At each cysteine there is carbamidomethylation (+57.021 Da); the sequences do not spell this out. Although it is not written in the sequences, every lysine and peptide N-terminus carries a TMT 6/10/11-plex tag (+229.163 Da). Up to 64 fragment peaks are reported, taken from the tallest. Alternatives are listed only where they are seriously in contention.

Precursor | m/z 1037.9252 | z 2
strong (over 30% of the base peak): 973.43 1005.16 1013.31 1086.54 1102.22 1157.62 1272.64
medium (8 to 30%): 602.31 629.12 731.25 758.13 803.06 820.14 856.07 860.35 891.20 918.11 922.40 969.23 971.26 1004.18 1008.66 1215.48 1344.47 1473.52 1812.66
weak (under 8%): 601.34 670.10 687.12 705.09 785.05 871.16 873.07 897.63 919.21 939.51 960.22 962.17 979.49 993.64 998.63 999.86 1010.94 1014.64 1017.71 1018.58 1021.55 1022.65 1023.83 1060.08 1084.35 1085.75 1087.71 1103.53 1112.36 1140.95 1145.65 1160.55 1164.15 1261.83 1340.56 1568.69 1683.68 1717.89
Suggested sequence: GDSIEEILADS[Phospho]EDEED (confident)
Modified residues: phosphorylation on S11 | Calculated mass: 2073.8354 Da | Mass error: +0.2 ppm | Explained intensity: 63% | Species: Homo sapiens | Neutral mass: 2073.836 Da | Termini: one end was not made by the enzyme | Residues the ladder does not order: G1-I4, S11-E12, E15-D16
What each peak is:
  973.43 b7
  1086.54 b8
  1102.22 y9
  1157.62 b9
  1272.64 b10
  918.11 y7
  860.35 b6
  891.20 y8-H3PO4
  971.26 y8-H2O
  1215.48 y10
  602.31 b4
  1473.52 y12
  820.14 y7-H3PO4
  731.25 b5
  803.06 y6
  1812.66 b14
  1004.18 y9-H3PO4
  1344.47 y11
  785.05 y6-H2O
  1683.68 b13
  1087.71 b8 13C
  1084.35 y9-H2O
  1568.69 b12
  705.09 y6-H3PO4
  919.21 y7 13C

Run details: Species: Homo sapiens. The sample: strain: HEK293T; material: cells; extract: phosphopeptide enrichment (Fe-NTA); fraction: 1. Digestion enzyme: trypsin. Note that the data were acquired on Orbitrap Fusion Lumos with CID fragmentation. Fragment tolerance: 0.5 m/z.